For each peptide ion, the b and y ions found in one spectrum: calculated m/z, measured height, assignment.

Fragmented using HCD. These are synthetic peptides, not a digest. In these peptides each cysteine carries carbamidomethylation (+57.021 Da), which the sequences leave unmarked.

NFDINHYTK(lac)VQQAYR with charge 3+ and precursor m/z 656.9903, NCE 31
175.119 999 y1+
262.119 446 b2+
333.172 52 y5++
338.182 264 y2+
377.146 24 b3+
409.219 443 y3+
482.764 19 y7++
533.288 101 y8++
537.278 754 y4+
603.283 244 b9++
665.337 918 y5+
683.349 142 y10++
740.371 214 y11++
741.331 105 b6+
764.405 354 y6+
780.876 21 b12++
796.913 220 y12++
816.394 19 b13++
854.426 561 y13++
904.395 178 b7+
927.960 403 y14++
964.521 183 y7+
1005.442 132 b8+
1065.569 509 y8+
1205.559 76 b9+
1228.632 488 y9+
1304.627 30 b10+
1365.691 33 y10+

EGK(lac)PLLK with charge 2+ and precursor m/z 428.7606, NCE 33
147.113 325 y1+
187.071 11 b2+
235.670 18 y4++
260.197 534 y2+
335.729 31 y5++
364.239 3 y6++
373.281 162 y3+
387.187 76 b3+
470.334 999 y4+
484.240 5 b4+
597.324 7 b5+
670.450 44 y5+
727.471 51 y6+

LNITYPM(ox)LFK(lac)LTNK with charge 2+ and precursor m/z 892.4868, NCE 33
147.113 79 y1+
228.134 999 b2+
261.156 118 y2+
341.218 142 b3+
362.203 123 y3+
475.287 106 y4+
590.326 89 y9++
605.329 40 b5+
671.857 26 y10++
675.404 147 y5+
819.434 39 b13++
822.472 123 y6+
935.556 92 y7+
1082.591 25 y8+
1179.644 311 y9+
1342.708 72 y10+
1443.755 49 y11+

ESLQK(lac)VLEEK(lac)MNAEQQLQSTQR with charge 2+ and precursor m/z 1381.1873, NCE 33
175.119 999 y1+
491.257 622 y4+
619.316 735 y5+
658.341 610 b5+
732.400 590 y6+
988.517 761 y8+
1117.560 492 y9+
1302.640 752 y11+
1433.680 856 y12+
1762.839 456 y14+

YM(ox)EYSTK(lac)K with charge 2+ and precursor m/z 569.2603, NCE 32
147.113 228 y1+
268.158 12 y4++
311.106 306 b2+
347.229 254 y2+
349.690 6 y5++
440.149 203 b3+
448.277 156 y3+
487.729 39 y7++
496.207 9 b7++
535.309 471 y4+
603.212 13 b4+
690.244 5 b5+
698.372 394 y5+
827.415 999 y6+
974.450 220 y7+
991.408 3 b7+

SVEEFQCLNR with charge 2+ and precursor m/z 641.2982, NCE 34
175.119 551 y1+
187.108 653 b2+
289.162 279 y2+
316.150 183 b3+
402.246 191 y3+
419.205 37 y6++
445.193 70 b4+
562.277 595 y4+
690.335 535 y5+
837.404 786 y6+
966.446 640 y7+
1095.489 999 y8+

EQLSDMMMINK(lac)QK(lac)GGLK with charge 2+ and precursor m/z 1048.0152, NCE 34
147.113 254 y1+
258.108 809 b2+
260.197 134 y2+
317.218 125 y3+
371.193 162 b3+
374.240 525 y4+
458.225 74 b4+
574.356 745 y5+
702.414 383 y6+
704.292 83 b6+
862.923 110 y14++
902.531 382 y7+
1016.573 999 y8+
1129.658 630 y9+
1260.698 748 y10+
1391.739 386 y11+
1522.779 116 y12+
1637.806 169 y13+
1724.838 227 y14+

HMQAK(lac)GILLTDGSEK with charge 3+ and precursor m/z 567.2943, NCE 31
147.113 430 y1+
269.107 112 b2+
276.155 173 y2+
334.663 144 b5++
363.174 350 b6++
375.187 15 y7++
397.165 239 b3+
419.716 25 b7++
420.209 367 y4+
468.202 255 b4+
516.782 72 y10++
535.236 223 y5+
583.324 54 b10++
636.284 910 y6+
668.318 388 b5+
669.348 19 b12++
725.340 999 b6+
749.368 752 y7+
777.385 23 b14++
838.424 592 b7+
862.452 758 y8+
951.508 337 b8+
975.536 71 y9+
1032.557 90 y10+
1064.592 15 b9+

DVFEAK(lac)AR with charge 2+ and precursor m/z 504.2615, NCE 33
175.119 202 y1+
215.103 182 b2+
246.156 112 y2+
259.158 8 y4++
362.171 20 b3+
397.214 32 y6++
446.272 125 y3+
491.214 7 b4+
517.309 604 y4+
646.352 501 y5+
793.420 999 y6+

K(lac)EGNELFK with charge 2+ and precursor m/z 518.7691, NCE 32
147.113 501 y1+
294.181 379 y2+
315.640 6 b5++
330.166 243 b2+
354.190 3 y6++
372.182 32 b6++
387.187 35 b3+
407.265 136 y3+
536.308 23 y4+
630.273 142 b5+
650.351 49 y5+
707.372 999 y6+
743.357 41 b6+
836.415 438 y7+
890.425 1 b7+

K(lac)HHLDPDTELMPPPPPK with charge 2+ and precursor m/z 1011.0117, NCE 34
147.113 7 y1+
244.166 8 y2+
659.839 46 y12++
1106.591 189 y10+
1221.618 77 y11+
1318.671 999 y12+
1433.698 298 y13+